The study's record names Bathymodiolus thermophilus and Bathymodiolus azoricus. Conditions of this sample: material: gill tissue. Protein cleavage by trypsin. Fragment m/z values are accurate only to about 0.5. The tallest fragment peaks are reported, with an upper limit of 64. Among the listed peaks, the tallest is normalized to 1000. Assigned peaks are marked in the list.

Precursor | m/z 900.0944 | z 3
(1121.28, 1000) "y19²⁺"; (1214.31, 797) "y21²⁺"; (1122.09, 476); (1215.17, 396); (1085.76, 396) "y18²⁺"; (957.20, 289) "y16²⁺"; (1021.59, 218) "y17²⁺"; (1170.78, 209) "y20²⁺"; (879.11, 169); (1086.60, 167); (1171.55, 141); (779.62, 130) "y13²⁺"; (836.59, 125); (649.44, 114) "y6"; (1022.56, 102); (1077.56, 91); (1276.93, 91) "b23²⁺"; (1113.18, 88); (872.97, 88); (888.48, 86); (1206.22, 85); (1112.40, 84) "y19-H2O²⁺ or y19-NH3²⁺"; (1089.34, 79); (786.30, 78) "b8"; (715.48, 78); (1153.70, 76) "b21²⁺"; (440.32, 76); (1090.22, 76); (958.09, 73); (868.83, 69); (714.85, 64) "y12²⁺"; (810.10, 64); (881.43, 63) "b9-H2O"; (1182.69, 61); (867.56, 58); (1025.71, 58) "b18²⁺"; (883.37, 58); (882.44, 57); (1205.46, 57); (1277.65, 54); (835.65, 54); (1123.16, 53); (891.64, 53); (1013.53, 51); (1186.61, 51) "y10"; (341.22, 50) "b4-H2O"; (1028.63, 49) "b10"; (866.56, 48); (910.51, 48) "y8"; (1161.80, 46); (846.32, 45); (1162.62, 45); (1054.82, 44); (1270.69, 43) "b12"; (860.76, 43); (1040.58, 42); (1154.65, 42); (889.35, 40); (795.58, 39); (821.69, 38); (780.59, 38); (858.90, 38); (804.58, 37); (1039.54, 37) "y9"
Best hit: DGVSVAQEIELENKFENM(+15.99)GAQM(+15.99)VK
Assignment confidence: high, 99%
Other candidates: none found
Formula: C113H184N30O42S2 | Share of listed intensity explained: 52% | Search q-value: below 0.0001 | Order not fixed by the main ion series: D1-V3, I9-E10, N13-K14, N17-M18, G19-Q21, M22-V23